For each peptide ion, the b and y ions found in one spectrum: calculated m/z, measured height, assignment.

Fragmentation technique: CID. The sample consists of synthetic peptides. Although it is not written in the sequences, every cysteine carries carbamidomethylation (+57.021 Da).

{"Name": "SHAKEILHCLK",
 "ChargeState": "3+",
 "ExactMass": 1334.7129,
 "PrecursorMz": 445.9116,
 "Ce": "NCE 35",
 "moz": [147.113,225.098,260.197,277.140,279.147,296.135,333.682,335.689,390.224,392.231,420.228,424.230,456.752,458.754,520.800,538.769,553.273,556.318,557.286,595.311,624.848,666.357,670.370,779.441,783.455,912.497,916.500],
 "relInt": [33,433,18,16,138,73,57,85,84,99,137,45,25,46,154,100,73,1000,571,188,41,72,111,43,41,48,7],
 "assignment": ["y1","b2","y2","b5²⁺","y4²⁺","b3","b6²⁺","y5²⁺","b7²⁺","y6²⁺","y3","b4","y7²⁺","b8²⁺","y8²⁺","b9²⁺","b5","y9²⁺","y4","b10²⁺","y10²⁺","b6","y5","b7","y6","y7","b8"]}

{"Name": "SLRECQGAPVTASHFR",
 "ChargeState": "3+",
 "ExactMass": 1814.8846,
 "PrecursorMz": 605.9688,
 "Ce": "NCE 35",
 "moz": [175.119,179.116,201.123,230.127,273.643,309.161,322.187,357.224,359.685,387.682,409.219,416.193,457.746,459.246,486.267,493.264,521.775,546.278,549.772,600.296,617.315,635.814,646.298,665.820,679.330,718.363,730.341,747.860,774.356,808.392,817.432,821.394,831.378,902.415,914.484,985.521,999.468,1042.543,1098.536,1199.584,1270.621,1357.653],
 "relInt": [16,1,22,11,15,34,55,58,72,35,33,63,996,104,73,62,36,194,105,26,201,25,31,23,31,523,17,37,73,45,128,56,59,778,1000,20,12,294,29,5,6,4],
 "assignment": ["y1","b3²⁺","b2","y3²⁺","y4²⁺","y5²⁺","y2","b3","y6²⁺","b6²⁺","y7²⁺","b7²⁺","y8²⁺","y3","b4","y9²⁺","y10²⁺","y4","b10²⁺","b11²⁺","y5","b12²⁺","b5","y12²⁺","b13²⁺","y6","y13²⁺","b14²⁺","b6","y14²⁺","y7","b15²⁺","b7","b8","y8","y9","b9","y10","b10","b11","b12","b13"]}

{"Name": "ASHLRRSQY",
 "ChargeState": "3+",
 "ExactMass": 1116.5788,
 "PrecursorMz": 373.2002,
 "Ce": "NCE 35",
 "moz": [148.571,159.076,182.081,277.140,296.135,310.140,355.191,361.214,411.733,468.760,480.262,523.778],
 "relInt": [1,1,1,43,6,1,1000,1,5,9,17,13],
 "assignment": ["b3²⁺","b2","y1","y4²⁺","b3","y2","y5²⁺","b6²⁺","y6²⁺","b8²⁺","y7²⁺","y8²⁺"]}

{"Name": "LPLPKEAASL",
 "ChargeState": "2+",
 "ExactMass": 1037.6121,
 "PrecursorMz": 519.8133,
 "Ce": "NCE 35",
 "moz": [211.144,219.134,290.171,309.676,324.228,358.203,361.208,375.231,410.750,414.745,421.281,454.266,463.271,490.251,549.376,618.346,678.419,715.398,749.456,820.493,828.483,907.525,925.535],
 "relInt": [276,106,9,1,207,43,6,5,15,227,7,128,770,8,12,29,15,1000,37,186,265,84,67],
 "assignment": ["b2","y2","y3","y6²⁺","b3","y7²⁺","y4","b7²⁺","b8²⁺","y8²⁺","b4","b9²⁺","y9²⁺","y5","b5","y6","b6","y7","b7","b8","y8","b9","y9"]}

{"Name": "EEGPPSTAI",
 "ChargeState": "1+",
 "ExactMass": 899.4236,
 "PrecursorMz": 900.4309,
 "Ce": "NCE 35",
 "moz": [304.187,316.114,413.167,488.271,510.219,585.324,597.251,642.346,698.299,769.336,771.388],
 "relInt": [3,3,19,67,56,883,102,1000,523,773,12],
 "assignment": ["y3","b3","b4","y5","b5","y6","b6","y7","b7","b8","y8"]}